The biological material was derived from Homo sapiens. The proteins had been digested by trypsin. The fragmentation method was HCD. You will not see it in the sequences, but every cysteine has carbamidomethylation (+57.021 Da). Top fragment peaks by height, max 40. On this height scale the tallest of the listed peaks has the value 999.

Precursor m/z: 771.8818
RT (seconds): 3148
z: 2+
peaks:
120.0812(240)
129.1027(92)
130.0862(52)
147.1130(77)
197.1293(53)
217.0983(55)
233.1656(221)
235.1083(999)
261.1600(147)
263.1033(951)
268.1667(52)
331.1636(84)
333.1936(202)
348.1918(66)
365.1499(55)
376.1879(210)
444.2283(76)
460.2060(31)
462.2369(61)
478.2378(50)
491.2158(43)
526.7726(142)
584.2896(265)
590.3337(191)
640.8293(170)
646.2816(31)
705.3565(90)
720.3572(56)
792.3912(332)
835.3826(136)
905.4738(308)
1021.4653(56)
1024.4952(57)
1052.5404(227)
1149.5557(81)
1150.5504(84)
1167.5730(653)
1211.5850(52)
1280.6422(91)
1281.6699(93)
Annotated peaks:
147.11  y1 +K
333.19  y2 +W
462.24  y3 +E
590.33  y4 +K
705.36  y5 +D
792.39  y6 +S
905.47  y7 +I
1052.54  y8 +F
526.77  y8^2
1167.57  y9 +N(+0.98)
584.29  y9^2
1280.64  y10 +I
640.83  y10^2
263.10  b2 +DF
376.19  b3 +I
491.22  b4 +N(+0.98)
129.10  y1-H2O
130.09  y1-NH3
444.23  y3-H2O
1149.56  y9-H2O
1150.55  y9-NH3
235.11  a2
348.19  a3
233.17  FI-CO internal
261.16  FI internal
331.16  SDK internal
460.21  SDKE internal
120.08  Imm-F
Likeliest peptide: DFIN(+0.98)FISDKEWK (99%)
PTMs: deamidation on N4
Formula: C73H103N15O22
Taxon: Homo sapiens
Neutral mass: 1541.749 Da